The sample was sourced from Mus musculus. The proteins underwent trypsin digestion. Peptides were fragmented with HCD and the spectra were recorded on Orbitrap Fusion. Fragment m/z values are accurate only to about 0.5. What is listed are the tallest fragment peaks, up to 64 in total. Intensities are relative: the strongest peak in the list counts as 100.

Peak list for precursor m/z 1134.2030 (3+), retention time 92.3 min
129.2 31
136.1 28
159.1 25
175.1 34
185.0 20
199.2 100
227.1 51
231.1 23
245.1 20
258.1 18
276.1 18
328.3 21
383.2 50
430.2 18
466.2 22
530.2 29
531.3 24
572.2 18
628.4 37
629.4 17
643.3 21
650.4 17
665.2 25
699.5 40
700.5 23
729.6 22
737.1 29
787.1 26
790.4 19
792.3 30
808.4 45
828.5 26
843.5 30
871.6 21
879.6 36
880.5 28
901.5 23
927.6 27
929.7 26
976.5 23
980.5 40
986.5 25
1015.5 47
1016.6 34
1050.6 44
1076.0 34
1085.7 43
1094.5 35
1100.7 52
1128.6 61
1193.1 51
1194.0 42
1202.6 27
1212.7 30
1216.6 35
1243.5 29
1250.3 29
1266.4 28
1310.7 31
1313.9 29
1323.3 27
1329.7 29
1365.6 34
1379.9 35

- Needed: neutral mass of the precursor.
  First m/z − 1.00728, then × 3: 3399.587 Da.

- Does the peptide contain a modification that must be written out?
  Negative.

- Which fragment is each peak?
  136.1 immonium Y, 159.1 immonium W, 175.1 y1+, 199.2 a2+, 227.1 b2+, 328.3 b3+, 466.2 y3+, 530.2 a5+, 808.4 y14++, 843.5 y6+, 927.6 y16-H2O++, 1015.5 y8+, 1050.6 y18++, 1128.6 parent-H2O+++, 1193.1 y20++, 1202.6 b10+, 1243.5 y10+, 1313.9 y22++, 1365.6 y23++

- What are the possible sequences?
  LITETNCQLWVVEEQGVSQIDGDFDDYKR
Chance of being right: 98%

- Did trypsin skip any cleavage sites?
  Missed cleavage count: 1; located after K28.

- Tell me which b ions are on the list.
  b2, b3 and b10.

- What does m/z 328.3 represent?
  m/z 328.3 is assigned as b3+, that is, the first 3 residues (LIT), charge 1+.